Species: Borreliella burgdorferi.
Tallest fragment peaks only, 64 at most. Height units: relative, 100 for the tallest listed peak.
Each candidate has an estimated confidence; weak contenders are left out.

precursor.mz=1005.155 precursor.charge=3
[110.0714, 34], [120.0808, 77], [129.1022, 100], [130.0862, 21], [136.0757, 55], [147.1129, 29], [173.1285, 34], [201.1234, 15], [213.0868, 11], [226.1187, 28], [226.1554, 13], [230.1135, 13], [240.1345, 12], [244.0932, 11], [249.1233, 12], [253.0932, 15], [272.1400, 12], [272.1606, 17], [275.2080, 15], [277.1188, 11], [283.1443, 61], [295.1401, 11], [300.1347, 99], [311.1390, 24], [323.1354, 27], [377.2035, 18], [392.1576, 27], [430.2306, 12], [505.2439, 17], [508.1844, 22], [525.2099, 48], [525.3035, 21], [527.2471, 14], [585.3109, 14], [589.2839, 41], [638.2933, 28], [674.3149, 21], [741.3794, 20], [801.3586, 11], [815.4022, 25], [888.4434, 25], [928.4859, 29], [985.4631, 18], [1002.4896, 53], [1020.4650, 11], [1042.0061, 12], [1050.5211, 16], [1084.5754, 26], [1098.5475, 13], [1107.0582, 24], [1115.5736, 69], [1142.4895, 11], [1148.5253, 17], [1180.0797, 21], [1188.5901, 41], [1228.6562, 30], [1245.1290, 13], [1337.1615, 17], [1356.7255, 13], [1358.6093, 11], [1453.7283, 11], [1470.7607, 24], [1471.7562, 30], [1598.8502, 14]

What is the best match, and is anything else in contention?
[Gln->pyro-Glu]-QNPW[Oxidation]IYLNEEEKNQILNFSESYKK
Probability: 0.99
Alternative assignments: none close

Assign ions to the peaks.
y1 +K = 147.1129, y2 +K = 275.2080, y4 +SY = 525.3035, y6 +SE = 741.3794, y7 +F = 888.4434, y8 +N = 1002.4896, y9 +L = 1115.5736, y10 +I = 1228.6562, y11 +Q = 1356.7255, y12 +N = 1470.7607, y13 +K = 1598.8502, y17++ = 1050.5211, y18++ +L = 1107.0582, y19++ +Y = 1188.5901, b3 +[Gln->pyro-Glu]-QNP = 323.1354, b4 +W[Oxidation] = 525.2099, b5 +I = 638.2933, b6 +Y = 801.3586, y1-H2O = 129.1022, y1-NH3 = 130.0862, y8-NH3 = 985.4631, y9-NH3 = 1098.5475, y12-NH3 = 1453.7283, y17-NH3++ = 1042.0061, y19-NH3++ = 1180.0797, y21-H2O++ = 1337.1615, b4-NH3 = 508.1844, a3 = 295.1401, NE internal = 244.0932, PW[Oxidation]-CO internal = 272.1400, PW[Oxidation] internal = 300.1347, imm(F) = 120.0808, imm(Y) = 136.0757, y12 isotope = 1471.7562